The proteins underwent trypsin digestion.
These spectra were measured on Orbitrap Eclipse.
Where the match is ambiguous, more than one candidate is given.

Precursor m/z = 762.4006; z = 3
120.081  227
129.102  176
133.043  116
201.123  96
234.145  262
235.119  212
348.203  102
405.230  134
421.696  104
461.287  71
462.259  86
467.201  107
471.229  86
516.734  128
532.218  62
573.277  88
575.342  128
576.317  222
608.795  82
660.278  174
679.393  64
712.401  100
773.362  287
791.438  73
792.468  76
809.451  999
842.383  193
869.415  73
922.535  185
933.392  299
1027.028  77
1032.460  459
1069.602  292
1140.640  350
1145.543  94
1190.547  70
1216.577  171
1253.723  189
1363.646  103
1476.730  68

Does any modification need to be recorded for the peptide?
Yes, this peptide has carbamidomethylation on C3 and carbamidomethylation on C8.

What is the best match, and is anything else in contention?
KAC[+57.0215]GDQLC[+57.0215]VLAFLPHILDSK [0.99]

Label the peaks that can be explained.
mz,ion
809.451,y7
1032.460,b9
1140.640,y10
933.392,b8
1069.602,y9
773.362,b7
234.145,y2
120.081,imm(F)
576.317,internal-PHILD
235.119,internal-PH
1253.723,y11
922.535,y8
129.102,y1-H2O
660.278,b6
1216.577,b11
405.230,y7 2+
575.342,y5
516.734,b9 2+
133.043,imm(C(cam))
467.201,b8 2+
1363.646,b12
348.203,internal-LPH
712.401,y6
1145.543,b10
573.277,b10 2+
462.259,y4
608.795,b11 2+
791.438,y7-H2O
461.287,internal-LPHI
1476.730,b13
532.218,b5

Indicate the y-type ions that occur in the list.
y2, y4, y5, y6, y7, y8, y9, y10 and y11.

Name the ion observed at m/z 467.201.
The signal at m/z 467.201 is annotated b8 2+: the first 8 residues (KACGDQLC), charge 2+.

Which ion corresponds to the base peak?
You are looking at y7 at m/z 809.451, which corresponds to the last 7 residues (PHILDSK), charge 1+.